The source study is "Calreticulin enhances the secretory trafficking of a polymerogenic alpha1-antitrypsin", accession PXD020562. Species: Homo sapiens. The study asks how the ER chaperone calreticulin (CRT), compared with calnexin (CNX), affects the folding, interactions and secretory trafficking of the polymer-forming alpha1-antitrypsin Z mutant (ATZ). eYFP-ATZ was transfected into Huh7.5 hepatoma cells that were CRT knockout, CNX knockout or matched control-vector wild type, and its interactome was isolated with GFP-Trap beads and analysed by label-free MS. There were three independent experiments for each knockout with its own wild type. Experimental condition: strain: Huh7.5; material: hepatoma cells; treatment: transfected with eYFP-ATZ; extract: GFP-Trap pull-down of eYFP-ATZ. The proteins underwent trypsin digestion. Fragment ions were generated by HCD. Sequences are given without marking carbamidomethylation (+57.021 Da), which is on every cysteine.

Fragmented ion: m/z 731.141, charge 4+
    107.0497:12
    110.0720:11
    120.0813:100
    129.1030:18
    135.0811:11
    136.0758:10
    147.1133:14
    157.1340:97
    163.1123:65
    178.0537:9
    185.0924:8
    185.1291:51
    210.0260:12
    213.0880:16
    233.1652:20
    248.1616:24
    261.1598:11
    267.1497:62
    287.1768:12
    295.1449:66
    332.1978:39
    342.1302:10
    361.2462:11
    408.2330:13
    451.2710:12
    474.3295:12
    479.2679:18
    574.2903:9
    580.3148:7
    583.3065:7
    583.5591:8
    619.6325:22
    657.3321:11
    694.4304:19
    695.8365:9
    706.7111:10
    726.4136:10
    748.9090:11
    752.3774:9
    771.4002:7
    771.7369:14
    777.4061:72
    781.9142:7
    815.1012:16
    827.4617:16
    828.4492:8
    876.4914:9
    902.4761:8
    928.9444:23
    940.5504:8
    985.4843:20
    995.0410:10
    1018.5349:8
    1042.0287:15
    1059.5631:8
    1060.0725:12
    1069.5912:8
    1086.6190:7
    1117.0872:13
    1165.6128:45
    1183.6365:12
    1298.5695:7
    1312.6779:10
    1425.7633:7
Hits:
1. AIFFLPDEGKLQHLENELTHDIITK (prob. 0.99)
Modified residues: none | Formula: C134H209N33O40 | Share of listed intensity explained: 70% | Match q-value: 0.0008 | Protein match: Alpha-1-antitrypsin (SERPINA1, P01009) | Position in protein: 274-298 | Taxon: Homo sapiens | Precursor neutral mass: 2920.535 Da | Cleavage: one end was not made by the enzyme | Order not shown by the fragments: A1-I2, G9-Q12, H20-D21
Peak assignments: {"110.07": "immonium H", "120.08": "immonium F", "129.10": "y1-H2O", "147.11": "y1", "157.13": "a2", "185.09": "int(PD-CO)", "185.13": "b2", "213.09": "int(PD)", "233.17": "int(IF-CO)", "248.16": "y2", "261.16": "int(IF)", "267.15": "int(FF-CO)", "295.14": "int(FF)", "332.20": "b3", "342.13": "int(PDE)", "361.25": "y3", "451.27": "a4", "474.33": "y4", "479.27": "b4", "580.31": "b15³⁺", "706.71": "y18³⁺", "726.41": "y6", "777.41": "y20³⁺", "781.91": "y13²⁺", "815.10": "y21³⁺", "827.46": "y7", "940.55": "y8", "995.04": "y17²⁺", "1059.56": "y18²⁺", "1060.07": "y18²⁺ isotope", "1069.59": "y9", "1117.09": "y19²⁺", "1165.61": "y20²⁺", "1183.64": "y10", "1312.68": "y11", "1425.76": "y12"}